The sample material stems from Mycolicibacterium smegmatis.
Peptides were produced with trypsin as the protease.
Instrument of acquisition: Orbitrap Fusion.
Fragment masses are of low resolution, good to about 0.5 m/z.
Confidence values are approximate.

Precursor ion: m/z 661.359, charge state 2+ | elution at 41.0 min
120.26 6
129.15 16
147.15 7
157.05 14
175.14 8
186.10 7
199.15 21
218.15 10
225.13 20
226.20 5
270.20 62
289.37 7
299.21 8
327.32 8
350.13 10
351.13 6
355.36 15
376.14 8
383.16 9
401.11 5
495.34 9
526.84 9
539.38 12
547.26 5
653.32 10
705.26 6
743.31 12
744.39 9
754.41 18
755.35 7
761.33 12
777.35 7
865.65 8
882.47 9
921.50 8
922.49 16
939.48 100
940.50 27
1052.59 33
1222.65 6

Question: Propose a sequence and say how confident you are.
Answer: VGLIGQTNYSAAK
P(correct): 0.99

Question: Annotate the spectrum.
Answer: 147.15 y1; 218.15 y2; 289.37 y3; 376.14 y4; 539.38 y5; 653.32 y6; 327.32 y6++; 754.41 y7; 882.47 y8; 939.48 y9; 1052.59 y10; 526.84 y10++; 1222.65 y12; 157.05 b2; 270.20 b3; 383.16 b4; 921.50 y9-H2O; 922.49 y9-NH3; 355.36 a4; 129.15 a2 or y1-H2O; 755.35 y7 isotope; 940.50 y9 isotope

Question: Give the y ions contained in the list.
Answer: y1, y2, y3, y4, y5, y6, y7, y8, y9, y10 and y12.

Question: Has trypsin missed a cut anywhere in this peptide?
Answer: None present.